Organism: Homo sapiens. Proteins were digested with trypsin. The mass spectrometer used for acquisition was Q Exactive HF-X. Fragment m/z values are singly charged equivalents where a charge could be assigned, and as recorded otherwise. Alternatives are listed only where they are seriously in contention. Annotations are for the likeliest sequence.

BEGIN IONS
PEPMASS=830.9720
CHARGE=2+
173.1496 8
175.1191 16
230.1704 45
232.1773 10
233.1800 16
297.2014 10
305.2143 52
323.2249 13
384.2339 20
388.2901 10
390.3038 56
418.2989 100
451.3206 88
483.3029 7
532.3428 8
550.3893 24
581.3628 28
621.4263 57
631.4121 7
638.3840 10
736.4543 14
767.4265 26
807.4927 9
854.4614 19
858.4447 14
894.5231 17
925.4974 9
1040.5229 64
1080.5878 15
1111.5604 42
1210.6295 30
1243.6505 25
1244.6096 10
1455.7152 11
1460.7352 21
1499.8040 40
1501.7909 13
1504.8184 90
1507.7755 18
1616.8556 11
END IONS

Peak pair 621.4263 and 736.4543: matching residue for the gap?
Here the gap is 115.0280, a match for aspartate (D) with its residue mass of 115.0269.

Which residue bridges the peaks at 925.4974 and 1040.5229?
Gap: 115.0255 | Match: aspartate (D) | Residue mass: 115.0269

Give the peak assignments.
- 451.32: y1
- 550.39: y2
- 621.43: y3
- 736.45: y4
- 807.49: y5
- 894.52: y6
- 1080.59: y8
- 1243.65: y9
- 418.30: b1
- 581.36: b2
- 638.38: b3
- 767.43: b4
- 854.46: b5
- 925.50: b6
- 1040.52: b7
- 1111.56: b8
- 1210.63: b9
- 390.30: a1
- 305.21: intact tag

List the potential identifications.
- (+304.21)-IYGESADAVK(+304.21), 99%